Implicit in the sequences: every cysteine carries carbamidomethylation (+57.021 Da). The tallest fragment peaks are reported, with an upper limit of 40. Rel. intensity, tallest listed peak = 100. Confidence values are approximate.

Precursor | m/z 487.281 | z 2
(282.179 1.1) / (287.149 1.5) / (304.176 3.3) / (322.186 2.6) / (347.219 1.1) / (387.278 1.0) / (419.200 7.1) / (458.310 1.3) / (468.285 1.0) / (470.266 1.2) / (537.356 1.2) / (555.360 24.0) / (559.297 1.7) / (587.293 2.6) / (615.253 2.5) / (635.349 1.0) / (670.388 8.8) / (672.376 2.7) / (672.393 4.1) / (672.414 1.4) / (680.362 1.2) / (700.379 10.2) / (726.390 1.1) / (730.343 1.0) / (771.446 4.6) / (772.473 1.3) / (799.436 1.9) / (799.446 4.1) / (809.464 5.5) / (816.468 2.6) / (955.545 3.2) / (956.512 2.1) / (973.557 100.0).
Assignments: 387.278 is y3 | 458.310 is y4 | 555.360 is y5 | 670.388 is y6 | 304.176 is b2 | 419.200 is b3 | 587.293 is b5 | 700.379 is b6 | 799.446 is b7 | 809.464 is y7-NH3 | 287.149 is b2-NH3 | 559.297 is a5 | 771.446 is a7 | 973.557 is precursor | 282.179 is int PAL
Candidate peptides:
1) FRDPALVR (99%)
Modifications: none
Theoretical neutral mass: 972.5505 Da
Intensity explained: 84%
Backbone bonds with an ion: 6 of 7
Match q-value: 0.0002
Source protein: DNA mismatch repair protein MutL (mutL, B8H173)
Position in protein: 317-324
Taxon: Caulobacter vibrioides
Observed mass: 972.547 Da
Order not shown by the fragments: F1-R2

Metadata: The analysed material came from Caulobacter vibrioides NA1000. Sample conditions: strain: NA1000; material: whole cells. The protease used was trypsin. Mass spectrometer used: timsTOF Pro.